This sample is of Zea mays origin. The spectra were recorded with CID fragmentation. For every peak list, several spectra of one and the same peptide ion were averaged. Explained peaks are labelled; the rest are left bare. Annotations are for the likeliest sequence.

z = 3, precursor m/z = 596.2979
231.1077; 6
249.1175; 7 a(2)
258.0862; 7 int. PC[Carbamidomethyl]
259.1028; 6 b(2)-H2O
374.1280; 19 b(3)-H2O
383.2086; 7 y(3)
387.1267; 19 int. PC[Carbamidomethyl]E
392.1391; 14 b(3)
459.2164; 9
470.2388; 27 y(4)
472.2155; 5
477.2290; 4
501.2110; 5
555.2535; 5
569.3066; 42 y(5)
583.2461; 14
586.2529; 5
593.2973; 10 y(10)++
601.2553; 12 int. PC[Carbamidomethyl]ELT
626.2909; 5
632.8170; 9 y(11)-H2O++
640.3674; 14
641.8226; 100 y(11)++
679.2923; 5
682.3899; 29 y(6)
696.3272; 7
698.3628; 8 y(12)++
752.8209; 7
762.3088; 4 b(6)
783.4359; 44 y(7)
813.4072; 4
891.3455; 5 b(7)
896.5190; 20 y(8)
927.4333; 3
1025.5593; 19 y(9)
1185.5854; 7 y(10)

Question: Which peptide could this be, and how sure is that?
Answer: EFDIPC[Carbamidomethyl]ELTIVSAHR (0.99)

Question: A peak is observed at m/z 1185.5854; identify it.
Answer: Identity of m/z 1185.5854: y(10) - the last 10 residues (CELTIVSAHR), charge 1+.

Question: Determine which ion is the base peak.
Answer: At m/z 641.8226 the ion is y(11)++, which denotes the last 11 residues (PCELTIVSAHR), charge 2+.

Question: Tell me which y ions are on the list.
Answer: y3, y4, y5, y6, y7, y8, y9, y10, y11 and y12.